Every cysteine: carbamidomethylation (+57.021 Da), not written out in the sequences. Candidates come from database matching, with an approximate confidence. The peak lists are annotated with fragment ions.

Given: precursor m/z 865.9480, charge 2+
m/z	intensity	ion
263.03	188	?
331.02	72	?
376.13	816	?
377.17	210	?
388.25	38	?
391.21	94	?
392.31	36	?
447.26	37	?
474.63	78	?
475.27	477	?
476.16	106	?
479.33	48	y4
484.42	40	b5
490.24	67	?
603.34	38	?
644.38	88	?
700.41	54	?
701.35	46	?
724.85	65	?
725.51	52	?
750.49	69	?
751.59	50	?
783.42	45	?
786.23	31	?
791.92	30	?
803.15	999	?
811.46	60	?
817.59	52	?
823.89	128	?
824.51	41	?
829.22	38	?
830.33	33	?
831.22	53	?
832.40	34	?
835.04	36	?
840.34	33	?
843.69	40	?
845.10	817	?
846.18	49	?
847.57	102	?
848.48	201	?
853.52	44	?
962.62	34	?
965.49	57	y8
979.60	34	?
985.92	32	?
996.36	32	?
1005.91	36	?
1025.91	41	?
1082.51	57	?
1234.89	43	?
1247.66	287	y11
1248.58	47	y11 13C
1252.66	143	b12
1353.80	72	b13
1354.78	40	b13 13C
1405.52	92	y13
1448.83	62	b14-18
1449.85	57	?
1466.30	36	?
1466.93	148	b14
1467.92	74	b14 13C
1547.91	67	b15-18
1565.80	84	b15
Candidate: VIISAPANEEDITIVM[+15.9949], 0.85 / another sequence or form, 0.15
PTMs: oxidation on M16; Formula: C75H127N17O27S; Calculated mass: 1729.8808 Da; Intensity explained: 17%; Bond coverage: 7 of 15; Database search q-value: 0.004; Species: Bacillus subtilis; Specificity: one end was not made by the enzyme; Order taken from the database: V1-I3, S4-A5, P6-N8, E9-I12

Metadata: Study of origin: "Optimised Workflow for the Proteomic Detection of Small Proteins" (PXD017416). Organism(s): Bacillus subtilis subsp. subtilis str. 168. Sample conditions: strain: 168 trp+; material: cells (intracellular proteins); extract: Lys-C digest; method: LTQ Orbitrap Elite, CID. Peptide fragmentation: CID. Fragment masses are of low resolution, good to about 0.5 m/z.